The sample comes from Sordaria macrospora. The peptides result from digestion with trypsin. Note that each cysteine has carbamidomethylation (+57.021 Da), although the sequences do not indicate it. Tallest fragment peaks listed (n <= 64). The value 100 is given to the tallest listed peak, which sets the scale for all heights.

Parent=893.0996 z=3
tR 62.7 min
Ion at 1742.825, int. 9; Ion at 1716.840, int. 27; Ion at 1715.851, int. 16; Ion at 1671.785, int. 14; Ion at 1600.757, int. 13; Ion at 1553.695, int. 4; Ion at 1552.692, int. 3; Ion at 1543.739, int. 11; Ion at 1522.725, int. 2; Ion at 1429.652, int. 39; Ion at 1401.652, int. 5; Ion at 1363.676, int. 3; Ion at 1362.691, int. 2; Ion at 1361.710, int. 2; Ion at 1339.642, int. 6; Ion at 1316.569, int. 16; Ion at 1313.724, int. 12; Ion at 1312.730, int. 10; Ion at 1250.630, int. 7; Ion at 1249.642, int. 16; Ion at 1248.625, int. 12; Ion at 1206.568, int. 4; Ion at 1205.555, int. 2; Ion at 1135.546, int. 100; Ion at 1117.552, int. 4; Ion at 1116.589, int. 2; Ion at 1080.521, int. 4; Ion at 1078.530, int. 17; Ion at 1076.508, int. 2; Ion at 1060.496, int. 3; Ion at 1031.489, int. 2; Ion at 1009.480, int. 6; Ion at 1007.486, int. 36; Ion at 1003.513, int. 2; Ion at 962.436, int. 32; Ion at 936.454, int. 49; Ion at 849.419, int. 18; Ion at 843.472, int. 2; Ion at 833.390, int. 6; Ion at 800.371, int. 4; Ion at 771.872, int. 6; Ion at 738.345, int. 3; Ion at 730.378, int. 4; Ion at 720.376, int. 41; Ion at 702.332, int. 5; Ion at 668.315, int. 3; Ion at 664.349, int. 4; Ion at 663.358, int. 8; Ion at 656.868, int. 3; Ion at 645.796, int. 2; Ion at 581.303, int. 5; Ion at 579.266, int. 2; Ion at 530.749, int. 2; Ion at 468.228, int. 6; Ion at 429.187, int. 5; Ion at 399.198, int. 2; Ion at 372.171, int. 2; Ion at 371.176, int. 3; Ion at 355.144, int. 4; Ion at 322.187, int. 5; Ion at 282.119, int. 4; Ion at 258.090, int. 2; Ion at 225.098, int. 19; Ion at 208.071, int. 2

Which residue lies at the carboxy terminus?
Arginine [R].

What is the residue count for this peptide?
25 residues long.

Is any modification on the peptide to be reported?
No reportable modification.

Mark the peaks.
322.187  y2
663.358  y6
720.376  y7
849.419  y8
936.454  y9
1007.486  y10
1078.530  y11
1135.546  y12
1248.625  y13
1361.710  y14
1715.851  y17
225.098  b2
282.119  b3
429.187  b4
833.390  b7
962.436  b8
1316.569  b11
1429.652  b12
771.872  b13^2
668.315  b6-18
1401.652  a12
258.090  int PC
355.144  int PPC
371.176  int PCL
468.228  int PPCL
1716.840  y17 isotope

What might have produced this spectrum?
1) SHGFKEFEPPCLIGAASEGGANVFR: 99%

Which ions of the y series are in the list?
y2, y6, y7, y8, y9, y10, y11, y12, y13, y14 and y17.

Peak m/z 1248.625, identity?
The ion y13 gives the peak at m/z 1248.625; it corresponds to the last 13 residues (IGAASEGGANVFR), charge 1+.